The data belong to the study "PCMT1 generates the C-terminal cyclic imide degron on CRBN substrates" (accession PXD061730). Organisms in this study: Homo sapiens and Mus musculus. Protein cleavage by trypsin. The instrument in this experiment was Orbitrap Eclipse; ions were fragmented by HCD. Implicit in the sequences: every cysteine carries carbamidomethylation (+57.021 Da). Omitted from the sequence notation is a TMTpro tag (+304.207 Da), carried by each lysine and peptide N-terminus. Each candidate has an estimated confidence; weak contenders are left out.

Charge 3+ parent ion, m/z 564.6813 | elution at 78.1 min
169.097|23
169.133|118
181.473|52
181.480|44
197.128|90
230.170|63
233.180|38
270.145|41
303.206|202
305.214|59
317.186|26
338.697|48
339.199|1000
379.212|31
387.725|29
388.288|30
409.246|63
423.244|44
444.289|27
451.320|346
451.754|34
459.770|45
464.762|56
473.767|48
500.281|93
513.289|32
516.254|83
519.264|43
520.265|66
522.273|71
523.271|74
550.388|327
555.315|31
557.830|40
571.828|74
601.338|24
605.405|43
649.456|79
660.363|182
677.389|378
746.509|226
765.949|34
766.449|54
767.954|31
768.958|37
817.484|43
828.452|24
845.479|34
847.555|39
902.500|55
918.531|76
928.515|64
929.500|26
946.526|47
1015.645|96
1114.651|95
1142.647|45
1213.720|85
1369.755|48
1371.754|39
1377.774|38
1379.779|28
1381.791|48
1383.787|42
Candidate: RTDPATPVVK
Match confidence: firm
Alternative assignments: -
Chemical formula: C63[13C]14H132N16[15N]4O21
Calculated mass: 1691.0227 Da
Precursor mass error: -0.4 ppm
Explained intensity: 70%
Bond coverage: 7 of 9
Source protein: Protein bassoon (Bsn, O88737)
Protein positions: 654-663
Species: Mus musculus
Stretches of unproven order: R1-D3
Explained peaks:
mz,ion
451.320,y1
550.388,y2
649.456,y3
746.509,y4
847.555,y5
1015.645,y7
677.389,b3
339.199,b3^2
387.725,b4^2
845.479,b5
423.244,b5^2
946.526,b6
473.767,b6^2
1142.647,b8
571.828,b8^2
1213.720,y9-H2O
660.363,b3-NH3
379.212,b4-NH3^2
828.452,b5-NH3
928.515,b6-H2O
929.500,b6-NH3
464.762,b6-H2O^2
513.289,b7-H2O^2
817.484,a5
918.531,a6
1114.651,a8
169.097,internal PA
169.133,internal PV-CO
197.128,internal PV
270.145,internal PAT
305.214,whole tag